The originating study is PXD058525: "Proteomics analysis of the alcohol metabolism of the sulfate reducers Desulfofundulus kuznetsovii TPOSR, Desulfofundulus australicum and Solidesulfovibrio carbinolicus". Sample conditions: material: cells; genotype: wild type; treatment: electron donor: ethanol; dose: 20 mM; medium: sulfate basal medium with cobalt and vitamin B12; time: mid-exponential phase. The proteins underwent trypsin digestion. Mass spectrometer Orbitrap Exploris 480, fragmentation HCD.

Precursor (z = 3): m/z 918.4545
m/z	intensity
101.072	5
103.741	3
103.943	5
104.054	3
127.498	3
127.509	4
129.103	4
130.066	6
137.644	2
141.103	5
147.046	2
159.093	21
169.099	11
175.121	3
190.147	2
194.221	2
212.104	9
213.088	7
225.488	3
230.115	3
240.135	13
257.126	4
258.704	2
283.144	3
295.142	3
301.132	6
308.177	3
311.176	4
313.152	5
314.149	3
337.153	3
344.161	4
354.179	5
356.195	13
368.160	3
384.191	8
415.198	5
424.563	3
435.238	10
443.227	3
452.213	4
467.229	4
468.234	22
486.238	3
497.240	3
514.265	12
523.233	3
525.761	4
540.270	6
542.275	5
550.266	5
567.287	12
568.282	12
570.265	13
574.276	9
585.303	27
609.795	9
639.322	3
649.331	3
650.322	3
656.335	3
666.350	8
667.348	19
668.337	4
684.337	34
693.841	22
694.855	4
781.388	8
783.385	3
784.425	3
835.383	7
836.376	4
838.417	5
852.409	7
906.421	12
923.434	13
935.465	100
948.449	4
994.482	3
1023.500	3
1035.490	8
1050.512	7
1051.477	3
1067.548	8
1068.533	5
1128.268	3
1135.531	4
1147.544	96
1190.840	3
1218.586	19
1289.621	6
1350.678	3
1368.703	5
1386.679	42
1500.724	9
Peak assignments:
* 101.07 = imm(Q)
* 141.10 = internal PA-CO
* 159.09 = imm(W)
* 169.10 = internal PA
* 175.12 = y1
* 212.10 = internal PN
* 213.09 = internal PD
* 230.12 = internal TQ
* 240.14 = internal PAA
* 257.13 = internal NAA
* 283.14 = internal NPA
* 295.14 = internal PNT-H2O
* 301.13 = internal WN
* 311.18 = b3-H2O
* 313.15 = internal PNT
* 314.15 = internal QNA
* 344.16 = internal TQN
* 354.18 = internal NPAA
* 356.20 = internal NAAV
* 384.19 = internal PNTA
* 415.20 = internal TQNA
* 435.24 = y3
* 443.23 = b4
* 468.23 = y9++
* 497.24 = b5-NH3
* 514.27 = b5
* 567.29 = b6-H2O
* 568.28 = b6-NH3
* 574.28 = y11++
* 585.30 = b6
* 609.80 = y12++
* 667.35 = b7-NH3
* 693.84 = y14++
* 781.39 = y7
* 835.38 = y16-NH3++
* 838.42 = y8
* 935.47 = y9
* 1035.49 = y20++
* 1067.55 = b11
* 1147.54 = y11
* 1218.59 = y12
* 1289.62 = y13
* 1386.68 = y14
* 1500.72 = y15
What it could be: {"VTQNAAVPNTAWNPAAPDPGSSTAPYR": "99%"}
Chemical formula: C120H181N35O40
Calculated mass: 2752.3205 Da
Mass error: +7.7 ppm
Matched intensity: 71%
Bonds covered: 15 of 26
Stretches of unproven order: V1-N4, P8-A11, P17-D18, S21-A24, P25-Y26